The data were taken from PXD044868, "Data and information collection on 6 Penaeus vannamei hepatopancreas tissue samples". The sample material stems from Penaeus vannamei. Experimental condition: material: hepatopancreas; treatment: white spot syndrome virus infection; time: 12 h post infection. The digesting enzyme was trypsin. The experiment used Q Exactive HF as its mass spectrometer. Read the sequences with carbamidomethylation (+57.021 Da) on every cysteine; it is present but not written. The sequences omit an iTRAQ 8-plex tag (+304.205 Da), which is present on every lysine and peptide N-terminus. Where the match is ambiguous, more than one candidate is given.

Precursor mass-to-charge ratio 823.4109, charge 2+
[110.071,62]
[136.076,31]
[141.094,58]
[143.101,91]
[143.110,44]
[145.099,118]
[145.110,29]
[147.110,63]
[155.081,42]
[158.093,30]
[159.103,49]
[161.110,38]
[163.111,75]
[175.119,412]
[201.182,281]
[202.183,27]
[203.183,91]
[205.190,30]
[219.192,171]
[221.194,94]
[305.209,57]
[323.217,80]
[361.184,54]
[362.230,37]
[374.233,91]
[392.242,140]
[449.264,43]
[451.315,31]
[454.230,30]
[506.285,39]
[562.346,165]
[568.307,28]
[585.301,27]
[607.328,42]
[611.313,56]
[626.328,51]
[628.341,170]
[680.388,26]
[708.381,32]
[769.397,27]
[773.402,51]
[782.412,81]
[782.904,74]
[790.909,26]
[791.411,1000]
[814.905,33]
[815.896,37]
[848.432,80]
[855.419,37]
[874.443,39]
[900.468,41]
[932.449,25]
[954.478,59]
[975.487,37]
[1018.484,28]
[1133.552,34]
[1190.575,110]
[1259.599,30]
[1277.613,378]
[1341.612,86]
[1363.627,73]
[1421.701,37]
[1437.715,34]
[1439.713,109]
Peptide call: SGGTTM(ox)YPGLADR
ID confidence: 50%
Alternative assignments: SGGTTM(ox)YPGIADR (confidence 50%)
I/L variants: identical fragment masses.
Measured neutral mass: 1644.807 Da
Assignments for the first candidate: 136.076 imm. Y, 158.093 y1-NH3, 175.119 y1, 361.184 y3, 392.242 b1, 449.264 b2, 454.230 int(PGLAD), 506.285 b3, 607.328 b4, 611.313 y6-NH3, 628.341 y6, 680.388 a5, 708.381 b5, 773.402 y7-H2O, 791.411 y7, 814.905 precursor-NH3^2+, 855.419 b6, 874.443 y8-CH4SO, 954.478 b7-CH4SO, 975.487 y9-CH4SO, 1018.484 b7, 1133.552 y11-CH4SO, 1190.575 y12-CH4SO